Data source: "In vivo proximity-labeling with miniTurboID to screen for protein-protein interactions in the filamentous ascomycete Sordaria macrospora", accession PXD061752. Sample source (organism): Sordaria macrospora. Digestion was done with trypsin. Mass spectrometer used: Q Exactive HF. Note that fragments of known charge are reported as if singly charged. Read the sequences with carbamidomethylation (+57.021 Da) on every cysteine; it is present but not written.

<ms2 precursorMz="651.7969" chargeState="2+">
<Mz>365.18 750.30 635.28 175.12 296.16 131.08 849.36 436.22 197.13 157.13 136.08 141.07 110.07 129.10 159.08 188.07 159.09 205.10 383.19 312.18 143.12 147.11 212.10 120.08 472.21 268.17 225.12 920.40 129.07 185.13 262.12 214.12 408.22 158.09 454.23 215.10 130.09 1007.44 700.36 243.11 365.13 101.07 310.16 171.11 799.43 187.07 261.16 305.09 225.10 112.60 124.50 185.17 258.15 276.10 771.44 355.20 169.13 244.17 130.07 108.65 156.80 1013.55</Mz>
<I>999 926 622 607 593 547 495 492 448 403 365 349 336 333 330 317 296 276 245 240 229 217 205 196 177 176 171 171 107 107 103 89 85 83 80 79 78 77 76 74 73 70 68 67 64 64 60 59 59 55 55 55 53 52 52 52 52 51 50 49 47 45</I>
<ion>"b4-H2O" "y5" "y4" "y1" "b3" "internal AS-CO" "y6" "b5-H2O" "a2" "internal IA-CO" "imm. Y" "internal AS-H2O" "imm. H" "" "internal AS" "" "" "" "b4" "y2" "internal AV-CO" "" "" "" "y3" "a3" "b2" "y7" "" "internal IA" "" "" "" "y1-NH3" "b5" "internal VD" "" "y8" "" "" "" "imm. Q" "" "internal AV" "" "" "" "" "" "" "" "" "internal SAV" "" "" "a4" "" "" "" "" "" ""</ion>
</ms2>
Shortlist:
1. (pyro)-QIASAVDYCHR - 99%
Modified residues: cyclisation to pyroglutamate on the N-terminus | Elemental formula: C55H83N17O18S | Intensity explained: 73% | Bonds covered: 9 of 10 | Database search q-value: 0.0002 | Neutral mass: 1301.579 Da | Order not fixed by the main ion series: Q1-I2